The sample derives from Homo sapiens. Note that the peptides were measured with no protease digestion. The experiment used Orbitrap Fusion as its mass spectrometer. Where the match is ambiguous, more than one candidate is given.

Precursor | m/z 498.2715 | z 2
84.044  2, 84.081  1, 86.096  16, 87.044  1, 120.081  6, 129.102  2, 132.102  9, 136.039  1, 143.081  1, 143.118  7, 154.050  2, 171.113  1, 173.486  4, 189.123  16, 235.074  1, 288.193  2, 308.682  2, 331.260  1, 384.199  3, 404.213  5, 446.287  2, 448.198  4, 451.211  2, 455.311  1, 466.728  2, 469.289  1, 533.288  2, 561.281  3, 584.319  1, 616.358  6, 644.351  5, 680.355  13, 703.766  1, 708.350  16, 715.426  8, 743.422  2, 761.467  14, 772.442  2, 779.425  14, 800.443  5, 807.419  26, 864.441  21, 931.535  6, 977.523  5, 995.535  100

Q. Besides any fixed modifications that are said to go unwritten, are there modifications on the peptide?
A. Yes, as follows: oxidation on M2.

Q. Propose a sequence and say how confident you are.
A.
1. SM(+15.99)GRIFVGL - 0.99

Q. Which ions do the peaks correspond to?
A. 132.102 (y1) | 189.123 (y2) | 288.193 (y3) | 761.467 (y7) | 235.074 (b2) | 448.198 (b4) | 561.281 (b5) | 708.350 (b6) | 807.419 (b7) | 404.213 (b7 2+) | 864.441 (b8) | 171.113 (y2-H2O) | 384.199 (b4-CH4SO) | 644.351 (b6-CH4SO) | 743.422 (b7-CH4SO) | 800.443 (b8-CH4SO) | 533.288 (a5) | 680.355 (a6) | 779.425 (a7) | 995.535 (parent) | 86.096 (imm(L/I)) | 120.081 (imm(F))

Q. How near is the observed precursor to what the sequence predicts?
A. m/z (calc) = 498.2708; error = +1.5 ppm.